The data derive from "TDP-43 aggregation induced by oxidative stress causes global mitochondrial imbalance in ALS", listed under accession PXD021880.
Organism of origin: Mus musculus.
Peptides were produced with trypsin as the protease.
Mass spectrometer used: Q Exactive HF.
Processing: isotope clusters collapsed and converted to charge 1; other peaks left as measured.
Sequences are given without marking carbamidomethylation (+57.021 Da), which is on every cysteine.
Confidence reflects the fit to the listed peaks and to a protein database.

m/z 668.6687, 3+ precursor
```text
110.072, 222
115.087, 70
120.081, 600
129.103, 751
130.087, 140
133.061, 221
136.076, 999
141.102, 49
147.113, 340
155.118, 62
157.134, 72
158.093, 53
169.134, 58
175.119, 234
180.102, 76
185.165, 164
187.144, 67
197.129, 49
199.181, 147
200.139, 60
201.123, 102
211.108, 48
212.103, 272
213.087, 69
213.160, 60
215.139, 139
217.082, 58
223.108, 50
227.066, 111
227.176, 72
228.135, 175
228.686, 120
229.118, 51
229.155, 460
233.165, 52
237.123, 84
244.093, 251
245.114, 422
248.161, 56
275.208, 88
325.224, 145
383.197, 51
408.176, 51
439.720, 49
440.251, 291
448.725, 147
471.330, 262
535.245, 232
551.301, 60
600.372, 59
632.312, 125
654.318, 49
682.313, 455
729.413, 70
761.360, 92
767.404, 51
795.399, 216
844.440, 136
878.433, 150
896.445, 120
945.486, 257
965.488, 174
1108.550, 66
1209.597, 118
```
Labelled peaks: 120.081 is immonium F | 129.103 is y1-H2O | 130.087 is y1-NH3 | 136.076 is immonium Y | 147.113 is y1 | 169.134 is int(PV-CO) | 187.144 is int(IT-CO) | 197.129 is int(PV) | 215.139 is int(IT) | 217.082 is int(TD) | 275.208 is y2 | 325.224 is int(PVK) | 439.720 is b7-H2O++ | 448.725 is b7++ | 471.330 is y4 | 535.245 is b4 | 600.372 is y5 | 654.318 is a5 | 682.313 is b5 | 729.413 is y6 | 767.404 is a6 | 795.399 is b6 | 844.440 is y7 | 878.433 is b7-H2O | 896.445 is b7 | 945.486 is y8 | 1108.550 is y9 | 1209.597 is y10
Top hit: R(me)GFCFITYTDEEPVKK
ID confidence: high, 85%
Close rivals: nothing close
PTMs: methylation on R1
Molecular formula: C91H138N22O27S
Intensity explained: 55%
Cleavages seen: 11 of 15
Source protein: Heterogeneous nuclear ribonucleoprotein D-like (Hnrnpdl, Q9Z130)
Position in protein: 155-170
Residues the ladder does not order: R1-C4, P13-V14